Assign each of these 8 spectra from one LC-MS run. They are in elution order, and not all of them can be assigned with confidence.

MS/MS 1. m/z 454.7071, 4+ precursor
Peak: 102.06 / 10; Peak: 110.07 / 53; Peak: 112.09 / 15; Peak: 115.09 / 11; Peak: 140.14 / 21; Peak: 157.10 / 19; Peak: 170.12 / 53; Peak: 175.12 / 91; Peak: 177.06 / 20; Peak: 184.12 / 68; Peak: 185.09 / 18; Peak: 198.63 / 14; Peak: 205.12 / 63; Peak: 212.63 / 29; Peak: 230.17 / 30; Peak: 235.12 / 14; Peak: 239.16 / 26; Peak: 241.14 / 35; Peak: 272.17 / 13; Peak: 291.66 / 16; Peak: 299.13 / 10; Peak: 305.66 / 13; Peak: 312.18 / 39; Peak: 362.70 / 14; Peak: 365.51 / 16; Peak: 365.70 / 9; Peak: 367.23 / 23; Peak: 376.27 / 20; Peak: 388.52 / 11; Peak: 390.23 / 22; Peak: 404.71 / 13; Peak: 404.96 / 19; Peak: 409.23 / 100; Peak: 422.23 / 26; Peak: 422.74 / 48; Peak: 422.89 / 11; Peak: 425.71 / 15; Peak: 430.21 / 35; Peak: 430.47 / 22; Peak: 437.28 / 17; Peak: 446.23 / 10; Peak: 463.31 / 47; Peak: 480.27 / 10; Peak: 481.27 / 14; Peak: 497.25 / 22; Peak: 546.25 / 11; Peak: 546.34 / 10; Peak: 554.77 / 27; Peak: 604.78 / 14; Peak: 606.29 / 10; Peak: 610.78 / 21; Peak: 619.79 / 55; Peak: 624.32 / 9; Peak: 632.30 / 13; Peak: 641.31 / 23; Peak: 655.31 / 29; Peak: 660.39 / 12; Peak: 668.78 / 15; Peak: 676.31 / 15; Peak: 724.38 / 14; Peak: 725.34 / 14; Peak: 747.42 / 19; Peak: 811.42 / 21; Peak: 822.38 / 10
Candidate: [TMT6plex]-HGGEDGRS[Phospho]SSGAPHR - 50%; [TMT6plex]-HGGEDGRSS[Phospho]SGAPHR - 45%
From protein: Acyl-CoA-binding domain-containing protein 5 (Acbd5, Q5XG73) | Protein positions: 356-370
Fragment matches (best match): y1 = 175.12, y2 = 312.18, y3 = 409.23, y3++ = 205.12, y4 = 480.27, y6 = 624.32, y10++ = 546.25, b1 = 367.23, b1++ = 184.12, b2++ = 212.63, b3 = 481.27, b3++ = 241.14, b4++ = 305.66, b5 = 725.34, b11++ = 668.78, y10-H3PO4++ = 497.25, y11-H3PO4++ = 554.77, y14-H3PO4++ = 676.31, b11-H3PO4++ = 619.79, b12-H3PO4++ = 655.31, p-H3PO4++++ = 430.21, internal PH = 235.12, imm(E) = 102.06, imm(H) = 110.07, imm(R-NH3) = 112.09, whole tag = 230.17, p-H3PO4++++ isotope = 430.47

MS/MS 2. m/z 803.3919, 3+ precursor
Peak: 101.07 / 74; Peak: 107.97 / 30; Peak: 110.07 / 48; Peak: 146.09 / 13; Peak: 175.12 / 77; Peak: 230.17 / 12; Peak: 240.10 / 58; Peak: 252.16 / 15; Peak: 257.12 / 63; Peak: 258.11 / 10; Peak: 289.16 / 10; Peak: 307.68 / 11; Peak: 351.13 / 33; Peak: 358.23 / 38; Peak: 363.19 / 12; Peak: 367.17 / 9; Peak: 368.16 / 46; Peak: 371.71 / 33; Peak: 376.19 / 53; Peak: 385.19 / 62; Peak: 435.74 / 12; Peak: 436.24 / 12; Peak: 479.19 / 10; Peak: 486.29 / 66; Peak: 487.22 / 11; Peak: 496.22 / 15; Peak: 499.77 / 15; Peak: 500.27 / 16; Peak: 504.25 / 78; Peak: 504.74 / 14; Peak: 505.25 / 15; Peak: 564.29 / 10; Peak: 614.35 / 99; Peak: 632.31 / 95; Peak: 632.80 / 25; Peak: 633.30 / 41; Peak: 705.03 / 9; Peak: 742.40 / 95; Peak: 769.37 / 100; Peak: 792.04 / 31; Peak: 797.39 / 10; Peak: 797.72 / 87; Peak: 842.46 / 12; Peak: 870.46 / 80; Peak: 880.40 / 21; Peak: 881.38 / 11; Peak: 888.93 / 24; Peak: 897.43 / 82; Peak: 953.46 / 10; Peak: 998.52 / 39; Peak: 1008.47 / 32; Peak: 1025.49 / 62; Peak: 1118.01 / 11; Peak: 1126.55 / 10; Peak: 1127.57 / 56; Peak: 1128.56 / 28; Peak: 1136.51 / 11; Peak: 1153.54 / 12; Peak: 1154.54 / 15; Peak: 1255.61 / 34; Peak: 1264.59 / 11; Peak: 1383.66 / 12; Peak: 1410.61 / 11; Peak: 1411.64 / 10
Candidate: [TMT6plex]-QQQQQQQQQQQHQQSNR at M+1 - 90%
PTMs: a TMT 6/10/11-plex tag on the N-terminus | Chemical formula: C92[13C]4H156N37[15N]O35 | Explained intensity: 70%
Fragment matches: y1 = 175.12, y2 = 289.16, y3 = 376.19, y4 = 504.25, y5 = 632.31, y6 = 769.37, y6++ = 385.19, y7 = 897.43, y8 = 1025.49, y9 = 1153.54, b1 = 358.23, b2 = 486.29, b3 = 614.35, b4 = 742.40, b5 = 870.46, b6 = 998.52, y4-NH3 = 487.22, y7-NH3 = 880.40, y8-NH3 = 1008.47, y8-NH3++ = 504.74, y9-NH3 = 1136.51, y10-NH3++ = 632.80, p-NH3+++ = 797.39, internal QQ = 257.12, imm(Q) = 101.07, imm(H) = 110.07, whole tag = 230.17, y10-NH3++ isotope = 633.30, p-NH3+++ isotope = 797.72, y9 isotope = 1154.54

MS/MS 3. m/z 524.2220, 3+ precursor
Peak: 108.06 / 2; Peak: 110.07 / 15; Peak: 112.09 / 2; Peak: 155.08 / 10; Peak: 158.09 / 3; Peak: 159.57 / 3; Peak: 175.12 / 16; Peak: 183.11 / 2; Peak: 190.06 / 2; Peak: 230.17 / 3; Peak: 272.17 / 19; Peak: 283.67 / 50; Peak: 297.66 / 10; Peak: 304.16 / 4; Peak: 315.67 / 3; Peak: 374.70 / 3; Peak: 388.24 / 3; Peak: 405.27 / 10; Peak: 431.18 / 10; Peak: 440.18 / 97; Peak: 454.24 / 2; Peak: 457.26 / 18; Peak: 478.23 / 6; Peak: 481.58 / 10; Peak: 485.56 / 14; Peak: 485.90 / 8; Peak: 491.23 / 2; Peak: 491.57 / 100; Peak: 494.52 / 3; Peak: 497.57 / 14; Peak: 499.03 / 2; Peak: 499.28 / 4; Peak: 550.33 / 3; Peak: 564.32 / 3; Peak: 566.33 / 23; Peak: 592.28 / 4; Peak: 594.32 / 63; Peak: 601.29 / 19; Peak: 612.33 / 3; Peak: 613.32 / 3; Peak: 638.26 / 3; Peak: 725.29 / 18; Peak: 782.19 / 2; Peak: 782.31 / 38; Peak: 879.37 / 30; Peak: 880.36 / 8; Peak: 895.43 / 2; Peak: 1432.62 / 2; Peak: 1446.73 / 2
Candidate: [TMT6plex]-SAS[Phospho]HPGSC[Carbamidomethyl]SSER - 98%
PTMs: a TMT 6/10/11-plex tag on the N-terminus, phosphorylation on S3 and carbamidomethylation on C8 | Chemical formula: C55[13C]4H97N19[15N]O26PS | Explained intensity: 67% | From protein: Pleckstrin homology domain-containing family A member 3 (Plekha3, Q9ERS4) | Protein positions: 209-220
Fragment matches: y1 = 175.12, y2 = 304.16, y4 = 478.23, y5 = 638.26, y6 = 725.29, y7 = 782.31, y8 = 879.37, y8++ = 440.18, b2 = 388.24, y1-NH3 = 158.09, y8-H2O++ = 431.18, b3-H3PO4 = 457.26, b4-H3PO4 = 594.32, b4-H3PO4++ = 297.66, b6-H3PO4++ = 374.70, p-H3PO4+++ = 491.57, internal PG = 155.08, imm(H) = 110.07, imm(R-NH3) = 112.09, whole tag = 230.17

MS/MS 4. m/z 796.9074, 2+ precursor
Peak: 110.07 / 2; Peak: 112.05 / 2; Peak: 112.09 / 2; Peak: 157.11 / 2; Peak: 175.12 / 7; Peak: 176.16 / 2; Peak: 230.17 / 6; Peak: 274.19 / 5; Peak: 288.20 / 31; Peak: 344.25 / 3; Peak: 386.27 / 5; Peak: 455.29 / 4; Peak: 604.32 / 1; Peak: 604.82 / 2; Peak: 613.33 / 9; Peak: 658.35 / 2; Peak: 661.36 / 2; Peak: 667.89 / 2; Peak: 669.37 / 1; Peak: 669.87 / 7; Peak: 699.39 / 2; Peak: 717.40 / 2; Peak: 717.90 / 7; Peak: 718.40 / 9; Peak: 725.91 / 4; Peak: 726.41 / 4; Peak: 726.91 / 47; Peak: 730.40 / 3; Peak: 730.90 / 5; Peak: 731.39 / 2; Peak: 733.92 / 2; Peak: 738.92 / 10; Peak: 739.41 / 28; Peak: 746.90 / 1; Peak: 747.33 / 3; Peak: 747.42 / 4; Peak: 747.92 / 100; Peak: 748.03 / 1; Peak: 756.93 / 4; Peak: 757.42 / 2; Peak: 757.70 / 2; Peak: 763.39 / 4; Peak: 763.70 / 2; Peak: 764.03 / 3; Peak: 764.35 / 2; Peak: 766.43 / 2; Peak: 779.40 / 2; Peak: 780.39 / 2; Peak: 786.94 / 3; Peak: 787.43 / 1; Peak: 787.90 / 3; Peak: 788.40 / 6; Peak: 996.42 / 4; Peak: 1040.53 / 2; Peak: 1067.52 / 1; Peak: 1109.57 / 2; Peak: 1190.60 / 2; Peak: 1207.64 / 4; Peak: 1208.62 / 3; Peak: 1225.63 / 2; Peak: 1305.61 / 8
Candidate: [TMT6plex]-RS[Phospho]PERPTGDLR - 98%
PTMs: a TMT 6/10/11-plex tag on the N-terminus and phosphorylation on S2 | Chemical formula: C60[13C]4H111N21[15N]O23P | Explained intensity: 47% | From protein: Zinc finger CCCH domain-containing protein 13 (Zc3h13, E9Q784) | Protein positions: 76-86
Fragment matches: y1 = 175.12, y2 = 288.20, y6 = 658.35, b1 = 386.27, b9 = 1305.61, y1-H2O = 157.11, y10-H3PO4 = 1109.57, b2-H3PO4 = 455.29, b9-H3PO4 = 1207.64, b9-H3PO4++ = 604.32, p-H3PO4++ = 747.92, p-H2O++ = 787.90, p-NH3++ = 788.40, imm(R-NH3) = 112.09, whole tag = 230.17, b9-H3PO4++ isotope = 604.82

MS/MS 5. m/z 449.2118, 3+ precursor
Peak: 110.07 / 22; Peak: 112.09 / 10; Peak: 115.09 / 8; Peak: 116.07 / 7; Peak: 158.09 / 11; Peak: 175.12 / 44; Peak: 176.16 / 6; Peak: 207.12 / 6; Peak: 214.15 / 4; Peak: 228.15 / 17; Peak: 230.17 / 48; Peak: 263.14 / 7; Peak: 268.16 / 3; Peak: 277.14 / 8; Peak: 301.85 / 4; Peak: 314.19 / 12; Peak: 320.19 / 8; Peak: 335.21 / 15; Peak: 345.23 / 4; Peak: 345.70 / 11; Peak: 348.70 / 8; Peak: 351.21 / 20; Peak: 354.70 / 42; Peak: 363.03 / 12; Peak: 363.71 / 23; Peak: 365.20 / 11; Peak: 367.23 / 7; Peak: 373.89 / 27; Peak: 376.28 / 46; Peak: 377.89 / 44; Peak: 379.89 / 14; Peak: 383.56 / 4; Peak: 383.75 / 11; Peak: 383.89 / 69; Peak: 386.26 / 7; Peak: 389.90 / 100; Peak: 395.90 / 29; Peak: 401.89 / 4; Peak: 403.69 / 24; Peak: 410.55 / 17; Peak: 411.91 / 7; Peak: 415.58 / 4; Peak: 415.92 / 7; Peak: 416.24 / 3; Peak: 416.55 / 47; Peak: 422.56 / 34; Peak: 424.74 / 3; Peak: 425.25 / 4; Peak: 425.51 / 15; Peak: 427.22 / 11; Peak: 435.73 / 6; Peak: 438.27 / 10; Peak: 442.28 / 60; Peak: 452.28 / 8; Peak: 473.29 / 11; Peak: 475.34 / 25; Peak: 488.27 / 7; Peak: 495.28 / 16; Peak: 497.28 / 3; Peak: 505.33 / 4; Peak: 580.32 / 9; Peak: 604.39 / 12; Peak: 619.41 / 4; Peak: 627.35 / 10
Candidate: [TMT6plex]-S[Phospho]RPSS[Phospho]PAVR - 90%
PTMs: a TMT 6/10/11-plex tag on the N-terminus, phosphorylation on S1 and phosphorylation on S5 | Chemical formula: C47[13C]4H91N16[15N]O21P2 | Explained intensity: 26% | From protein: Zinc finger Ran-binding domain-containing protein 2 (Zranb2, Q9R020) | Protein positions: 290-298
Fragment matches: y1 = 175.12, y3 = 345.23, y4 = 442.28, b2++ = 277.14, y1-NH3 = 158.09, y4-NH3 = 425.25, b2-H3PO4++ = 228.15, b4-H3PO4++ = 320.19, b5-H3PO4++ = 403.69, p-H3PO4+++ = 416.55, internal PAV = 268.16, imm(R-NH3) = 112.09, whole tag = 230.17

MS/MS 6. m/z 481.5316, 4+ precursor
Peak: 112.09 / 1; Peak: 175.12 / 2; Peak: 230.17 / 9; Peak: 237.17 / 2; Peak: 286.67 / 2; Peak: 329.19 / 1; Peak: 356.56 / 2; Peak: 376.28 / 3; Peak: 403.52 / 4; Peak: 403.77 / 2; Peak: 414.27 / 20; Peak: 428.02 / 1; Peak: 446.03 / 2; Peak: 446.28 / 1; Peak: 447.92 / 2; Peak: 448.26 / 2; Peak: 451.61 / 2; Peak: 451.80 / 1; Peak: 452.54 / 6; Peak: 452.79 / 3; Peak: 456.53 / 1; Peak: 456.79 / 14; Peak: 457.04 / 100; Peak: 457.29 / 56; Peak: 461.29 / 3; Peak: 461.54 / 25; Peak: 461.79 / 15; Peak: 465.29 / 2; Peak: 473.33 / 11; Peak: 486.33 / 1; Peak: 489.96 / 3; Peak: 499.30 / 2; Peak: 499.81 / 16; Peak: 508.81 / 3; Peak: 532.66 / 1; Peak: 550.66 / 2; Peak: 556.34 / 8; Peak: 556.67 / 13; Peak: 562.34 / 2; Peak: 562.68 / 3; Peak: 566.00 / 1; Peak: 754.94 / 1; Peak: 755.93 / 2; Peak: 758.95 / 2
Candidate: [Acetyl]-GDK[TMT6plex]K[TMT6plex]S[Phospho]PTRPK[TMT6plex] - 99%
PTMs: acetylation on the N-terminus, a TMT 6/10/11-plex tag on K3, a TMT 6/10/11-plex tag on K4, phosphorylation on S5 and a TMT 6/10/11-plex tag on K10 | Chemical formula: C73[13C]12H147N19[15N]3O25P | Explained intensity: 66%
Fragment matches: y1 = 376.28, y2 = 473.33, y2++ = 237.17, y5++ = 414.27, y8++++ = 428.02, b4++ = 465.29, b4-NH3++ = 456.79, b5-H3PO4++ = 499.81, p-H3PO4++++ = 457.04, imm(R-NH3) = 112.09, whole tag = 230.17, p-H3PO4++++ isotope = 457.29

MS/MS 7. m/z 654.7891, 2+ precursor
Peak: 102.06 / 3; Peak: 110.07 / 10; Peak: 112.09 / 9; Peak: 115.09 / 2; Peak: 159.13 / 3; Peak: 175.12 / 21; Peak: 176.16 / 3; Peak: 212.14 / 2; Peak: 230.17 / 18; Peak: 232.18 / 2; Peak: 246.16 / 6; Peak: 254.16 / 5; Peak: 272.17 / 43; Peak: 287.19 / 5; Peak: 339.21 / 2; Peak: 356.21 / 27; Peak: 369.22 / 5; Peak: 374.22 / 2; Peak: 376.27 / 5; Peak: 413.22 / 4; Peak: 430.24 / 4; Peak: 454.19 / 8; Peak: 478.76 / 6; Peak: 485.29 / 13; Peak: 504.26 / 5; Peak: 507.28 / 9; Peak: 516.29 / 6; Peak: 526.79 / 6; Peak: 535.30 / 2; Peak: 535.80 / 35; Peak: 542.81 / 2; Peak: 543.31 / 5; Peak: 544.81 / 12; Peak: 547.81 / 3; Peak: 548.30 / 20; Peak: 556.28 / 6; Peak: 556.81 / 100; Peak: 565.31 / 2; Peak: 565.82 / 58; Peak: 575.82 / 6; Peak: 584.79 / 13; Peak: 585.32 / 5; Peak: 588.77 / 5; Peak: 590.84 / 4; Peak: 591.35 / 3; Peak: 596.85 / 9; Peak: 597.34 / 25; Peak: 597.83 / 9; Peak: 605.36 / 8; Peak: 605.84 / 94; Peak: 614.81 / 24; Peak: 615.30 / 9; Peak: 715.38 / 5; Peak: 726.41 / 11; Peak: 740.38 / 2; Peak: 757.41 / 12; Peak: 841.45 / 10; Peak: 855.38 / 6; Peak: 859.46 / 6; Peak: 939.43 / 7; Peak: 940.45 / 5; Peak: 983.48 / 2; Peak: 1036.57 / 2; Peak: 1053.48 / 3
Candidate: [TMT6plex]-GS[Phospho]PRYS[Phospho]PR - 99%
PTMs: a TMT 6/10/11-plex tag on the N-terminus, phosphorylation on S2 and phosphorylation on S6 | Chemical formula: C47[13C]4H84N15[15N]O20P2 | Explained intensity: 22% | From protein: Serine/arginine-rich splicing factor 1 (Srsf1, Q6PDM2) | Protein positions: 233-240
Fragment matches: y1 = 175.12, y2 = 272.17, y6 = 855.38, b1 = 287.19, b2 = 454.19, y2-H2O = 254.16, y4-H3PO4 = 504.26, y6-H3PO4 = 757.41, b2-H3PO4 = 356.21, b6-H3PO4 = 939.43, imm(R-NH3) = 112.09, whole tag = 230.17

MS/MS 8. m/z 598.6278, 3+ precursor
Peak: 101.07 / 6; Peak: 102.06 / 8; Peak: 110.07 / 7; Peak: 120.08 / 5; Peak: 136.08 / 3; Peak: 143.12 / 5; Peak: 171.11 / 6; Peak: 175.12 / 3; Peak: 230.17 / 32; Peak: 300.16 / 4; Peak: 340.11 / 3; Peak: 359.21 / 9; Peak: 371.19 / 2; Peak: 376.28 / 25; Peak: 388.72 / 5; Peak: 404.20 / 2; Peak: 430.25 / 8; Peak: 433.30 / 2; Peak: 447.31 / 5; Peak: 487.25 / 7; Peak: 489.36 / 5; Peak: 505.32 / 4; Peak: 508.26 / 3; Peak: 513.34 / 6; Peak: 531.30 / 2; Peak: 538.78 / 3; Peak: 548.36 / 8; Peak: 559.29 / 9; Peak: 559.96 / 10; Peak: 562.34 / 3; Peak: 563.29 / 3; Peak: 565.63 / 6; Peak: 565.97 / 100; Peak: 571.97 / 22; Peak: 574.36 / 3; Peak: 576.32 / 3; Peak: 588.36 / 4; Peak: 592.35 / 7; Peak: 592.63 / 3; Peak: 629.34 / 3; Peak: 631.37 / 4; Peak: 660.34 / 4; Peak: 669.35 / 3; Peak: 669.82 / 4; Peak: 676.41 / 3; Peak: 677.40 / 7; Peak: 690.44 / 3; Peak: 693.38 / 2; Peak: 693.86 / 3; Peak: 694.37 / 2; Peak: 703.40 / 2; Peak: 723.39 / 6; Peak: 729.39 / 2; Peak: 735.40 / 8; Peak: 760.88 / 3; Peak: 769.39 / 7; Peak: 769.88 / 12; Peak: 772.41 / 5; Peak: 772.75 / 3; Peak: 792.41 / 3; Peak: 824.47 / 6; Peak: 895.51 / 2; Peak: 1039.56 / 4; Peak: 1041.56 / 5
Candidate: [TMT6plex]-EGFGRQS[Phospho]MSEK[TMT6plex] - 99%
PTMs: a TMT 6/10/11-plex tag on the N-terminus, phosphorylation on S7 and a TMT 6/10/11-plex tag on K11 | Chemical formula: C67[13C]8H123N18[15N]2O26PS | Explained intensity: 49% | From protein: Partitioning defective 3 homolog (Pard3, Q99NH2) | Protein positions: 818-828
Fragment matches: y1 = 376.28, y2 = 505.32, y3 = 592.35, y4 = 723.39, b1 = 359.21, b3 = 563.29, b5++ = 388.72, y5-H3PO4 = 792.41, y10-H3PO4++ = 669.35, b7-H3PO4++ = 487.25, p-H3PO4+++ = 565.97, p-H2O+++ = 592.63, imm(Q) = 101.07, imm(E) = 102.06, imm(F) = 120.08, whole tag = 230.17

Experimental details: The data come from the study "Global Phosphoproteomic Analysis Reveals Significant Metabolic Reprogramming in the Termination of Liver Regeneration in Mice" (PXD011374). Sample: Mus musculus. Sample details: material: liver; extract: phosphopeptides (IMAC enrichment). For digestion, trypsin was used. MS instrument: Q Exactive Plus | fragmentation: HCD.